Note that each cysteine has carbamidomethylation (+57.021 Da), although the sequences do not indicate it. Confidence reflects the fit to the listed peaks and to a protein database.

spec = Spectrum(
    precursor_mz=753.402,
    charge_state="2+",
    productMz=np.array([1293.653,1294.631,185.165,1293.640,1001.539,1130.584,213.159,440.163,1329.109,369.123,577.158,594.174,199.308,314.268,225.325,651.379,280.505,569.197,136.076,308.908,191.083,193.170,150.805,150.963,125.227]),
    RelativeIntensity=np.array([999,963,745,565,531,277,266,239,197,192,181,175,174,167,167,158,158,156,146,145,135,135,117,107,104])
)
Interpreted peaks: 1001.539 = y8, 1130.584 = y9, 1293.640 = y10, 213.159 = b2, 185.165 = a2, 136.076 = immonium Y
Call: IVYENDENILRK
Match confidence: very likely
Modified residues: none | Share of listed intensity explained: 35% | Protein match: tRNA-dihydrouridine(16/17) synthase [NAD(P)(+)] (LOC113506029, A0A7E5WV28) | Location: 315-326 | Species: Trichoplusia ni | Measured neutral mass: 1504.789 Da | Stretches of unproven order: I1-V2, N5-K12

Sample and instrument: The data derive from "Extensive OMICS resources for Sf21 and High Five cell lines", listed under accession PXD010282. Species in the dataset: Spodoptera frugiperda and Trichoplusia ni. Sample details: strain: High Five; material: cells; extract: tryptic peptides, high pH reversed-phase prefractionated; method: MaxQuant Andromeda peak list, HCD FTMS. The proteins were cleaved with trypsin. Processing: isotope clusters collapsed and converted to charge 1; other peaks left as measured.